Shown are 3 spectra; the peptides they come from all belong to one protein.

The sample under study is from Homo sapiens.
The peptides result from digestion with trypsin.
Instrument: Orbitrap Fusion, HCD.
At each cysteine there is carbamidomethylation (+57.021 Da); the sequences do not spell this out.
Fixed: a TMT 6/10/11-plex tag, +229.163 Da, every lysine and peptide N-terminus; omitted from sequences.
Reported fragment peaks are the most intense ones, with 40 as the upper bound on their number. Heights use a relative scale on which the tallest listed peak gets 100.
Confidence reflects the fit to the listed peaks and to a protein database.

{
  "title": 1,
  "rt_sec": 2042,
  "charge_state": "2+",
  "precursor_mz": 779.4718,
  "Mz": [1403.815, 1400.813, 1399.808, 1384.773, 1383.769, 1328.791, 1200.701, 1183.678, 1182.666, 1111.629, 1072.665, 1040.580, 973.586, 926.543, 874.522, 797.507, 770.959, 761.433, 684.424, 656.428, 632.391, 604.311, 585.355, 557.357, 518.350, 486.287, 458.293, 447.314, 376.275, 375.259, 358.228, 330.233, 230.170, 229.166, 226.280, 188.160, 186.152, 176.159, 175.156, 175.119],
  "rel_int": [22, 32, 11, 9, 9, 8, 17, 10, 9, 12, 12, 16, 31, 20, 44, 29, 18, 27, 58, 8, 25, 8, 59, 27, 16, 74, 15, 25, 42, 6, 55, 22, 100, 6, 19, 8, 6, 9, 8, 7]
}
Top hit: QQVVLENAAK
Confidence in the match: almost certain, 99%
Peak labels: [(230.170, "intact tag"), (330.233, "a1"), (358.228, "b1"), (376.275, "y1"), (447.314, "y2"), (458.293, "a2"), (486.287, "b2"), (518.350, "y3"), (557.357, "a3"), (585.355, "b3"), (632.391, "y4"), (656.428, "a4"), (684.424, "b4"), (761.433, "y5"), (770.959, "precursor-NH3^2"), (797.507, "b5"), (874.522, "y6"), (926.543, "b6"), (973.586, "y7"), (1111.629, "b8"), (1182.666, "b9"), (1183.678, "y9-NH3")]

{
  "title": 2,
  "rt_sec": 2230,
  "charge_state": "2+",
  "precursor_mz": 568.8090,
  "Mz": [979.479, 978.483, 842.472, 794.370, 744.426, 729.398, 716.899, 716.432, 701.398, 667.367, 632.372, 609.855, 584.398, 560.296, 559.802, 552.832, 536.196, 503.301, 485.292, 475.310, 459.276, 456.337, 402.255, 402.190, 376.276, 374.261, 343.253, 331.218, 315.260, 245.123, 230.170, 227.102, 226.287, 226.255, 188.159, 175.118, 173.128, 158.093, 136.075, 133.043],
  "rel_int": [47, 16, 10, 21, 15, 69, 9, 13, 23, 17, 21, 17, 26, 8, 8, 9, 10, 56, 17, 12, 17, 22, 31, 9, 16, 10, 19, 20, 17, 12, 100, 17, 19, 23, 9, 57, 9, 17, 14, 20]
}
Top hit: LLQCMSR
Confidence in the match: highly likely, 95%
Peak labels: [(133.043, "C(cam) immonium"), (158.093, "y1-NH3"), (175.118, "y1"), (230.170, "intact tag"), (245.123, "y2-NH3"), (315.260, "a1"), (343.253, "b1"), (456.337, "b2"), (536.196, "y4-NH3"), (559.802, "precursor-H2O^2"), (560.296, "precursor-NH3^2"), (584.398, "b3"), (716.432, "a4"), (744.426, "b4"), (794.370, "y6")]

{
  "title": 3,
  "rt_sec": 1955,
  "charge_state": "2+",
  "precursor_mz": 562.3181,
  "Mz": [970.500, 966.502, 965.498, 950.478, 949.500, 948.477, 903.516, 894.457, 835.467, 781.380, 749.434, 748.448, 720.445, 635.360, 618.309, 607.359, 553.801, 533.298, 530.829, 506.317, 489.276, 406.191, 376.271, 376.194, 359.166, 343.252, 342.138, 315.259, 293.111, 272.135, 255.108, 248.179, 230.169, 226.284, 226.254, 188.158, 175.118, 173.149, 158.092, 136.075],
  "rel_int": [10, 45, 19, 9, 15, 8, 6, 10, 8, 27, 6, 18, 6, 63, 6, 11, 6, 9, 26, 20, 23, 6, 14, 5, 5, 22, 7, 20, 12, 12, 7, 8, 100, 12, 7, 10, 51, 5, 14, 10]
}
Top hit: IYEISNR
Confidence in the match: almost certain, 99%
Peak labels: [(136.075, "Y immonium"), (158.092, "y1-NH3"), (175.118, "y1"), (230.169, "intact tag"), (272.135, "y2-NH3"), (293.111, "internal-YE"), (315.259, "a1"), (343.252, "b1"), (359.166, "y3-NH3"), (376.194, "y3"), (489.276, "y4"), (506.317, "b2"), (553.801, "precursor-NH3^2"), (607.359, "a3"), (618.309, "y5"), (635.360, "b3"), (720.445, "a4"), (748.448, "b4"), (781.380, "y6"), (835.467, "b5")]

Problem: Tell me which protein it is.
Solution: Exosome complex component 10 (EXOSC10, Q01780).

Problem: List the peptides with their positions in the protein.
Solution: LLQCMSR (80-86), IYEISNR (717-723), QQVVLENAAK (769-778).

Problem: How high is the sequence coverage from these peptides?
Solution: 3% of the sequence (24 out of 885 residues).